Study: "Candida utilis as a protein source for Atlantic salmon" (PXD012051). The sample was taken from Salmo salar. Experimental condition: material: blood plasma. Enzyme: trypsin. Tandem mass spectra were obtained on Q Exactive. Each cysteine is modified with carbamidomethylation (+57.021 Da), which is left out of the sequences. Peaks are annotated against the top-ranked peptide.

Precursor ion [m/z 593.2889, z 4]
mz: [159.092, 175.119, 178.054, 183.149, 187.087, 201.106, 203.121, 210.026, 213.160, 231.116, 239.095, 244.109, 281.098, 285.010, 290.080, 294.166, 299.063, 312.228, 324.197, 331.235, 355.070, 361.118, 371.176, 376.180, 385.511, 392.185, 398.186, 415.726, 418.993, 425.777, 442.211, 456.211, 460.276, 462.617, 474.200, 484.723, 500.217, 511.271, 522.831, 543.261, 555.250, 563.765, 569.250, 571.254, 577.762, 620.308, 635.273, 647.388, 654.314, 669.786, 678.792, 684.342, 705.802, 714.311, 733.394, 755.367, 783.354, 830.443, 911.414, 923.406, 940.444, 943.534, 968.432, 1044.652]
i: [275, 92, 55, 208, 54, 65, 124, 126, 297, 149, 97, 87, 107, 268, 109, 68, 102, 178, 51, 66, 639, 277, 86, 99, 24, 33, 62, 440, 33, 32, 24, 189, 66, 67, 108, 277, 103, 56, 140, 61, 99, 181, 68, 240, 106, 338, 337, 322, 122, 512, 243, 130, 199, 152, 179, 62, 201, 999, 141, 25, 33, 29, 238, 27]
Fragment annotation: 331.235: y3 | 460.276: y4 | 620.308: y5 | 733.394: y6 | 830.443: y7 | 415.726: y7^2 | 943.534: y8 | 294.166: b2 | 555.250: b4 | 654.314: b5 | 783.354: b6 | 392.185: b6^2 | 911.414: b7 | 456.211: b7^2 | 968.432: b8 | 484.723: b8^2 | 577.762: b9^2 | 385.511: b9^3 | 635.273: b10^2 | 678.792: b11^2 | 714.311: b12^2 | 569.250: b9-17^2 | 669.786: b11-18^2 | 705.802: b12-17^2 | 755.367: a6 | 940.444: a8 | 244.109: int GW | 290.080: int CE | 361.118: int CEA | 371.176: int PIC | 474.200: int ICEA | 500.217: int PICE | 571.254: int PICEA | 684.342: int PICEAL | 159.092: Imm-W
Best match: HRTCVEQGWDSALPICEALK
P(correct): 99%
Chemical formula: C101H160N30O32S2 | Calculated monoisotopic mass: 2369.1256 Da | Error: +0.4 ppm | Protein match: Complement factor H (LOC106595673, A0ABM3CBC1) | Protein's organism: Salmo salar | Residues the ladder does not order: H1-R2, T3-C4, A18-K20